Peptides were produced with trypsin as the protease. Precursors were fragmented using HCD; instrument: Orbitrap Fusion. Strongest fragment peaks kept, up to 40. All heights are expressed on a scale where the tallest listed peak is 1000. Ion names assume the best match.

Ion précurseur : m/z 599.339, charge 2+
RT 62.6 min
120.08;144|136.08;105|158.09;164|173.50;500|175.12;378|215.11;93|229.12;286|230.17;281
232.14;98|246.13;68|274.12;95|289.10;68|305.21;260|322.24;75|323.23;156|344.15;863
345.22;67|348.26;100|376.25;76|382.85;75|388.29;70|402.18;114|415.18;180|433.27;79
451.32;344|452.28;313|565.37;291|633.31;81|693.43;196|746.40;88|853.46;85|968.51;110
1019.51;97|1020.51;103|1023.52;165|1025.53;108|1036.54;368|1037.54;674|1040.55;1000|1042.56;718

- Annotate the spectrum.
  120.08 (imm. F); 158.09 (y1-17); 175.12 (y1); 215.11 (y2-17); 232.14 (y2); 305.21 (tag ion); 345.22 (y3); 402.18 (LQC(+57.02) internal); 452.28 (b1); 565.37 (b2); 633.31 (y5); 693.43 (b3); 746.40 (y6); 853.46 (b4)

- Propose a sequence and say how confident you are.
  (+304.21)-FLQC(+57.02)LGR
Assignment confidence: 99%

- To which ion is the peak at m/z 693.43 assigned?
  m/z 693.43 represents b3, namely the first 3 residues (FLQ), charge 1+.

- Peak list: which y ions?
  y1, y2, y3, y5 and y6.